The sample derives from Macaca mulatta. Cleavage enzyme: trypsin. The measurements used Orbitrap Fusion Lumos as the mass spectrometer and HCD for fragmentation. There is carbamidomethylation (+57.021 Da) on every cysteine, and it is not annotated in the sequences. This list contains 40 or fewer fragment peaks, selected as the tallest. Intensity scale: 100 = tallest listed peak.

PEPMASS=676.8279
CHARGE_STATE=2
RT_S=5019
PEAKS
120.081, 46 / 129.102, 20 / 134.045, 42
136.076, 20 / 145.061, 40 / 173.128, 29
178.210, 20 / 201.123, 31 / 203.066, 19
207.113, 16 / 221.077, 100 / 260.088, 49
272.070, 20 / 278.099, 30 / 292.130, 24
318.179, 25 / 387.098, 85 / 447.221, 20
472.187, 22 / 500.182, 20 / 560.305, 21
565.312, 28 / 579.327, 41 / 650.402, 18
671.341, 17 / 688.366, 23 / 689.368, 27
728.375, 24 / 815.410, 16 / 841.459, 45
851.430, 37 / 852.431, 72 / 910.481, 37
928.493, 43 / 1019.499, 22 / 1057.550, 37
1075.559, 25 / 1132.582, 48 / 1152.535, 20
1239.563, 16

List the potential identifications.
{"LSGALHVYSFGSD": "secure, 99%"}

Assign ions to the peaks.
134.05 is y1 +D, 221.08 is y2 +S, 278.10 is y3 +G, 1152.54 is y11, 1239.56 is y12 +S, 201.12 is b2 +LS, 579.33 is b6, 841.46 is b8 +VY, 928.49 is b9 +S, 1075.56 is b10 +F, 1132.58 is b11 +G, 203.07 is y2-H2O, 260.09 is y3-H2O, 910.48 is b9-H2O, 1057.55 is b10-H2O, 173.13 is a2, 145.06 is int. SG, 292.13 is int. SFG, 120.08 is immonium F, 136.08 is immonium Y

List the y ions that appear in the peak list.
y1, y2, y3, y11 and y12.

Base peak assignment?
The peak at m/z 221.077 is y2: the last 2 residues (SD), charge 1+.

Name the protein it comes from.
Phosphatidylinositol-glycan-specific phospholipase D (EGK_21153, G8F1B1), residues 838 to 850 (other genes whose proteins hold it: 1).